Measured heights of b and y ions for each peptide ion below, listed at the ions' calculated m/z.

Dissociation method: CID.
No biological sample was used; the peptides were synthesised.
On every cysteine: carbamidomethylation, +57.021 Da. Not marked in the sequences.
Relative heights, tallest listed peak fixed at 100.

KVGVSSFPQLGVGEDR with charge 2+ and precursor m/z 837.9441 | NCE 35
    (285.192 1) [b3]
    (290.146 2) [y2]
    (384.261 5) [b4]
    (419.188 2) [y3]
    (437.225 1) [y8++]
    (465.756 3) [b9++]
    (471.293 5) [b5]
    (476.210 13) [y4]
    (485.751 4) [y9++]
    (522.298 3) [b10++]
    (558.325 6) [b6]
    (559.285 5) [y10++]
    (575.278 5) [y5]
    (600.343 1) [b12++]
    (628.854 4) [b13++]
    (632.300 20) [y6]
    (646.318 4) [y12++]
    (693.375 4) [b14++]
    (705.393 28) [b7]
    (745.384 20) [y7]
    (750.888 6) [b15++]
    (773.897 32) [y15++]
    (802.446 35) [b8]
    (873.442 5) [y8]
    (930.504 7) [b9]
    (970.495 100) [y9]
    (1043.588 12) [b10]
    (1100.610 5) [b11]
    (1117.564 20) [y10]
    (1199.678 13) [b12]
    (1204.596 24) [y11]
    (1256.700 1) [b13]
    (1291.628 39) [y12]
    (1385.742 6) [b14]
    (1390.696 4) [y13]
    (1447.718 20) [y14]
    (1500.769 12) [b15]
    (1546.786 5) [y15]

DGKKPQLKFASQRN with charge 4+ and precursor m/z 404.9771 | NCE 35
    (133.061 1) [y1]
    (145.085 1) [y2++]
    (151.079 1) [b3++]
    (173.056 1) [b2]
    (209.114 1) [y3++]
    (215.126 1) [b4++]
    (252.630 2) [y4++]
    (263.653 1) [b5++]
    (284.156 1) [y7+++]
    (288.148 1) [y5++]
    (289.162 2) [y2]
    (299.184 1) [b8+++]
    (301.151 2) [b3]
    (327.682 1) [b6++]
    (348.206 12) [b9+++]
    (361.683 3) [y6++]
    (371.885 100) [b10+++]
    (384.224 3) [b7++]
    (400.896 1) [b11+++]
    (417.220 7) [y3]
    (425.730 2) [y7++]
    (429.246 1) [b4]
    (439.586 10) [y11+++]
    (443.582 1) [b12+++]
    (448.272 9) [b8++]
    (482.272 13) [y8++]
    (482.284 13) [y12+++]
    (495.616 7) [b13+++]
    (504.252 15) [y4]
    (521.806 3) [b9++]
    (526.298 1) [b5]
    (546.301 1) [y9++]
    (557.324 2) [b10++]
    (575.290 3) [y5]
    (594.828 4) [y10++]
    (600.840 1) [b11++]
    (654.357 1) [b6]
    (664.870 1) [b12++]
    (722.358 1) [y6]
    (751.434 1) [y13++]
    (767.441 1) [b7]
    (895.536 1) [b8]
    (963.537 1) [y8]

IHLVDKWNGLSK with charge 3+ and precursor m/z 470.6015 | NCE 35
    (147.113 2) [y1]
    (232.155 1) [b4++]
    (234.145 39) [y2]
    (251.150 100) [b2]
    (259.650 1) [y5++]
    (347.229 2) [y3]
    (352.690 10) [y6++]
    (353.716 1) [b6++]
    (364.234 33) [b3]
    (404.250 9) [y4]
    (416.737 26) [y7++]
    (446.756 7) [b7++]
    (463.303 6) [b4]
    (474.251 7) [y8++]
    (503.777 1) [b8++]
    (518.293 20) [y5]
    (523.785 44) [y9++]
    (532.288 1) [b9++]
    (578.330 12) [b5]
    (588.830 4) [b10++]
    (632.346 8) [b11++]
    (648.857 52) [y11++]
    (704.373 25) [y6]
    (706.425 11) [b6]
    (832.468 4) [y7]
    (892.504 1) [b7]
    (947.495 8) [y8]
    (1006.547 1) [b8]
    (1046.563 1) [y9]
    (1063.568 1) [b9]
    (1159.647 1) [y10]

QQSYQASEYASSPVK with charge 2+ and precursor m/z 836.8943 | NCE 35
    (246.181 1) [y2]
    (257.124 3) [b2]
    (343.234 14) [y3]
    (344.156 4) [b3]
    (376.203 1) [y7++]
    (430.266 20) [y4]
    (484.240 1) [y9++]
    (507.220 4) [b4]
    (517.298 27) [y5]
    (583.788 2) [y11++]
    (588.335 28) [y6]
    (635.278 4) [b5]
    (665.320 7) [y12++]
    (706.315 5) [b6]
    (708.836 4) [y13++]
    (751.398 38) [y7]
    (772.865 4) [y14++]
    (793.348 3) [b7]
    (880.441 26) [y8]
    (922.390 2) [b8]
    (967.473 91) [y9]
    (1038.510 100) [y10]
    (1085.453 2) [b9]
    (1156.491 3) [b10]
    (1166.569 54) [y11]
    (1243.523 3) [b11]
    (1329.632 10) [y12]
    (1330.555 7) [b12]
    (1416.664 30) [y13]
    (1427.607 1) [b13]
    (1526.676 2) [b14]
    (1544.723 1) [y14]

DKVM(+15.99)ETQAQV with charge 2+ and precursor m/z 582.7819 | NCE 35
    (244.129 4) [b2]
    (246.145 5) [y2]
    (310.141 1) [b5++]
    (317.182 6) [y3]
    (343.198 3) [b3]
    (424.695 2) [b7++]
    (445.241 6) [y4]
    (460.213 15) [b8++]
    (490.233 16) [b4]
    (524.242 100) [b9++]
    (525.268 13) [y9++]
    (546.288 14) [y5]
    (619.276 19) [b5]
    (675.331 8) [y6]
    (720.323 10) [b6]
    (822.366 4) [y7]
    (848.382 20) [b7]
    (919.419 20) [b8]
    (921.435 7) [y8]
    (1047.478 5) [b9]
    (1049.530 1) [y9]

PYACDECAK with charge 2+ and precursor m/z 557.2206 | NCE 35
    (218.150 1) [y2]
    (254.115 1) [y4++]
    (261.123 22) [b2]
    (332.160 10) [b3]
    (378.181 4) [y3]
    (391.644 1) [y6++]
    (427.163 1) [y7++]
    (492.191 4) [b4]
    (507.223 17) [y4]
    (508.694 6) [y8++]
    (607.218 16) [b5]
    (622.250 8) [y5]
    (736.261 2) [b6]
    (782.281 26) [y6]
    (853.318 100) [y7]
    (896.291 1) [b7]
    (967.328 4) [b8]
    (1016.381 18) [y8]

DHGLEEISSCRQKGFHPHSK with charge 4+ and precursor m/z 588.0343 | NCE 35
    (186.106 2) [y3++]
    (202.443 2) [y5+++]
    (212.103 1) [b4++]
    (234.145 10) [y2]
    (251.466 2) [y6+++]
    (253.093 60) [b2]
    (270.473 2) [y7+++]
    (303.161 6) [y5++]
    (310.115 10) [b3]
    (313.172 1) [y8+++]
    (341.146 4) [b6++]
    (371.204 5) [y3]
    (376.696 2) [y6++]
    (405.206 17) [y7++]
    (407.892 3) [y10+++]
    (423.199 12) [b4]
    (428.859 5) [b11+++]
    (441.204 8) [b8++]
    (461.235 4) [y11+++]
    (468.257 36) [y4]
    (469.254 13) [y8++]
    (484.720 6) [b9++]
    (490.246 5) [y12+++]
    (514.244 11) [b13+++]
    (519.256 22) [y13+++]
    (533.251 13) [b14+++]
    (533.283 13) [y9++]
    (552.241 26) [b5]
    (556.951 84) [y14+++]
    (564.735 29) [b10++]
    (582.274 8) [b15+++]
    (599.965 14) [y15+++]
    (605.315 8) [y5]
    (611.334 11) [y10++]
    (627.960 50) [b16+++]
    (642.786 40) [b11++]
    (642.979 40) [y16+++]
    (660.311 22) [b17+++]
    (681.284 83) [b6]
    (691.349 26) [y11++]
    (699.681 100) [y18+++]
    (705.997 43) [b18+++]
    (706.815 27) [b12++]
    (734.865 41) [y12++]
    (735.008 41) [b19+++]
    (745.368 11) [y19+++]
    (752.384 19) [y6]
    (770.862 23) [b13++]
    (778.381 64) [y13++]
    (794.368 12) [b7]
    (799.373 6) [b14++]
    (809.405 21) [y7]
    (834.923 8) [y14++]
    (872.907 8) [b15++]
    (881.400 3) [b8]
    (899.444 13) [y15++]
    (937.500 4) [y8]
    (941.437 8) [b16++]
    (963.966 6) [y16++]
    (968.432 1) [b9]
    (989.963 3) [b17++]
    (1020.508 1) [y17++]
    (1058.493 1) [b18++]
    (1065.559 1) [y9]
    (1102.009 1) [b19++]
    (1117.548 1) [y19++]
    (1381.691 1) [y11]
    (1540.717 1) [b13]
    (1555.755 1) [y13]

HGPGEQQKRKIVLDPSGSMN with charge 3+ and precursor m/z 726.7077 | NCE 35
    (264.101 1) [y2]
    (349.162 1) [b4]
    (351.133 1) [y3]
    (408.155 1) [y4]
    (478.204 2) [b5]
    (495.187 1) [y5]
    (509.762 1) [b9++]
    (573.810 1) [b10++]
    (592.240 29) [y6]
    (606.263 1) [b6]
    (630.352 3) [b11++]
    (658.853 1) [y12++]
    (679.886 4) [b12++]
    (707.266 2) [y7]
    (734.322 1) [b7]
    (736.428 6) [b13++]
    (786.930 4) [y14++]
    (793.942 100) [b14++]
    (820.351 2) [y8]
    (842.468 2) [b15++]
    (850.959 1) [y15++]
    (862.417 1) [b8]
    (885.984 3) [b16++]
    (914.495 5) [b17++]
    (915.481 2) [y16++]
    (919.419 1) [y9]
    (943.991 1) [y17++]
    (958.011 13) [b18++]
    (992.518 13) [y18++]
    (1018.518 1) [b9]
    (1021.028 9) [y19++]
    (1023.531 15) [b19++]
    (1032.503 2) [y10]
    (1146.613 1) [b10]
    (1160.598 1) [y11]
    (1259.697 1) [b11]
    (1316.699 1) [y12]
    (1471.849 1) [b13]
    (1586.876 1) [b14]

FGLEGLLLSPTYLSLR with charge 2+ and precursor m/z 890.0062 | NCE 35
    (288.203 1) [y2]
    (318.181 2) [b3]
    (375.235 6) [y3]
    (447.224 9) [b4]
    (488.319 10) [y4]
    (504.245 3) [b5]
    (525.303 4) [y9++]
    (581.845 4) [y10++]
    (617.329 15) [b6]
    (638.387 2) [y11++]
    (651.382 3) [y5]
    (730.413 29) [b7]
    (731.419 17) [y13++]
    (752.430 9) [y6]
    (787.961 9) [y14++]
    (816.472 10) [y15++]
    (843.497 52) [b8]
    (849.483 71) [y7]
    (930.529 24) [b9]
    (936.515 100) [y8]
    (1027.582 2) [b10]
    (1049.599 73) [y9]
    (1128.630 2) [b11]
    (1162.683 62) [y10]
    (1275.767 7) [y11]
    (1291.693 3) [b12]
    (1332.789 20) [y12]
    (1404.777 5) [b13]
    (1461.831 3) [y13]
    (1574.915 1) [y14]
    (1604.893 3) [b15]
    (1631.937 1) [y15]

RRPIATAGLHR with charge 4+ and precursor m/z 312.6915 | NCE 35
    (137.426 1) [b3+++]
    (156.593 26) [y2++]
    (157.108 26) [b2++]
    (161.433 1) [y4+++]
    (175.119 29) [y1]
    (175.120 29) [b4+++]
    (185.112 3) [y5+++]
    (198.799 1) [b5+++]
    (213.135 9) [y3++]
    (218.794 6) [y6+++]
    (232.482 3) [b6+++]
    (241.645 9) [y4++]
    (242.473 1) [y7+++]
    (256.161 2) [b7+++]
    (262.177 2) [b4++]
    (275.168 1) [b8+++]
    (277.164 10) [y5++]
    (280.168 2) [y8+++]
    (297.695 7) [b5++]
    (312.519 3) [y9+++]
    (312.863 3) [b9+++]
    (313.210 3) [b2]
    (327.688 4) [y6++]
    (348.219 17) [b6++]
    (358.549 7) [b10+++]
    (363.206 5) [y7++]
    (364.553 7) [y10+++]
    (383.738 18) [b7++]
    (410.262 1) [b3]
    (412.248 100) [b8++]
    (425.262 5) [y3]
    (468.275 1) [y9++]
    (468.791 21) [b9++]
    (482.283 6) [y4]
    (553.320 2) [y5]
    (594.383 1) [b5]

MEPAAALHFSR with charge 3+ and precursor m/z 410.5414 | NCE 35
    (175.119 1) [y1]
    (205.113 1) [y3++]
    (261.090 18) [b2]
    (262.151 2) [y2]
    (273.643 1) [y4++]
    (330.185 1) [y5++]
    (358.143 1) [b3]
    (365.703 1) [y6++]
    (401.222 1) [y7++]
    (429.180 1) [b4]
    (436.741 1) [y8++]
    (484.737 1) [b9++]
    (485.267 100) [y9++]
    (500.217 1) [b5]
    (528.253 1) [b10++]
    (546.278 1) [y4]
    (549.788 4) [y10++]
    (571.254 1) [b6]
    (659.362 1) [y5]
    (684.339 1) [b7]
    (730.399 1) [y6]
    (801.437 1) [y7]
    (872.474 1) [y8]

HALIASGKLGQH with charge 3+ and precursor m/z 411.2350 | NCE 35
    (156.077 98) [y1]
    (171.082 2) [y3++]
    (209.103 70) [b2]
    (218.139 1) [b4++]
    (227.624 16) [y4++]
    (253.658 6) [b5++]
    (284.135 6) [y2]
    (291.672 10) [y5++]
    (297.174 5) [b6++]
    (320.182 23) [y6++]
    (322.187 33) [b3]
    (341.157 52) [y3]
    (363.698 51) [y7++]
    (399.217 90) [y8++]
    (435.271 61) [b4]
    (446.274 44) [b9++]
    (454.241 88) [y4]
    (455.759 38) [y9++]
    (506.309 66) [b5]
    (512.301 100) [y10++]
    (538.814 38) [b11++]
    (547.819 76) [y11++]
    (582.336 10) [y5]
    (593.341 31) [b6]
    (639.357 26) [y6]
    (650.362 36) [b7]
    (726.389 25) [y7]
    (778.457 9) [b8]
    (797.426 30) [y8]
    (891.541 1) [b9]
    (910.510 3) [y9]
    (948.562 1) [b10]